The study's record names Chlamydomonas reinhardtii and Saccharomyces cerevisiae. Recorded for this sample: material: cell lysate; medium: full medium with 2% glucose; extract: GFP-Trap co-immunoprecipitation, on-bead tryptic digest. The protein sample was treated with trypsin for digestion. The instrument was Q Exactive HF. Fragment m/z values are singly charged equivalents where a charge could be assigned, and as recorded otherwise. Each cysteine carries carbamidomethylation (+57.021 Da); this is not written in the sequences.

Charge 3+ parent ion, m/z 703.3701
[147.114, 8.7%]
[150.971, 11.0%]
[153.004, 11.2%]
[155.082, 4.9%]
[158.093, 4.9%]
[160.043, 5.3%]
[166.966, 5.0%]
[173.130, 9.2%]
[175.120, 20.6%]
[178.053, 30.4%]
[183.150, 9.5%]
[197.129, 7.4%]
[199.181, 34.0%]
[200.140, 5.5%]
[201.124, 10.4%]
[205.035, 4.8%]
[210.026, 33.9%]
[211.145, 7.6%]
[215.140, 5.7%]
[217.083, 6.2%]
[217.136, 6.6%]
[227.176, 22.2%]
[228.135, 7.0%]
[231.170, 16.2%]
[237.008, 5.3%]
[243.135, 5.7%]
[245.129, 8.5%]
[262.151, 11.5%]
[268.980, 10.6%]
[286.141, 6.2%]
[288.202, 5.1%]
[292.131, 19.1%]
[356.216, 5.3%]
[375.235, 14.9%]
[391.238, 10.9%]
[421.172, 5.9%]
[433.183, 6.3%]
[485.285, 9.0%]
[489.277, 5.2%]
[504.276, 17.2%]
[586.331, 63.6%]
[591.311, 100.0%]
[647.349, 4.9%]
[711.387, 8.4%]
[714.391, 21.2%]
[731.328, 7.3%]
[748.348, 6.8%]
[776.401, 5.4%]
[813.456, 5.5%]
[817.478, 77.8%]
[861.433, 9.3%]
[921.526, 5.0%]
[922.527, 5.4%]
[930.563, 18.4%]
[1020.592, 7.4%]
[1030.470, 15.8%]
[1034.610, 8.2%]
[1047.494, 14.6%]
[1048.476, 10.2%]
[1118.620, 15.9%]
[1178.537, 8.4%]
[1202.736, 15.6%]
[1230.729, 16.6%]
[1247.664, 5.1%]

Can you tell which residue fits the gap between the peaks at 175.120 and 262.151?
The interval measures 87.031 and matches serine (S), residue mass 87.032.

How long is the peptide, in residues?
It has 18 residues.

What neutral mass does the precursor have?
2107.088 Da; that is (m/z − 1.00728) times 3.

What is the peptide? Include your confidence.
LLEYDNIEGMILLSELSR (near certain, 99%)

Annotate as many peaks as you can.
175.12  y1
262.15  y2
375.24  y3
504.28  y4
591.31  y5
817.48  y7
930.56  y8
1118.62  y10
1247.66  y11
227.18  b2
356.22  b3
748.35  b6
861.43  b7
1047.49  b9
1178.54  b10
158.09  y1-NH3
245.13  y2-NH3
731.33  b6-NH3
1030.47  b9-NH3
199.18  a2
173.13  int(LS-CO)
200.14  int(NI-CO)
201.12  int(LS)
215.14  int(LE-CO)
217.08  int(SE)
228.14  int(NI)
243.14  int(LE)

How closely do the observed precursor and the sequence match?
theoretical_mz=703.3696; error=+0.6 ppm.

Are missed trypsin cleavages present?
There are none.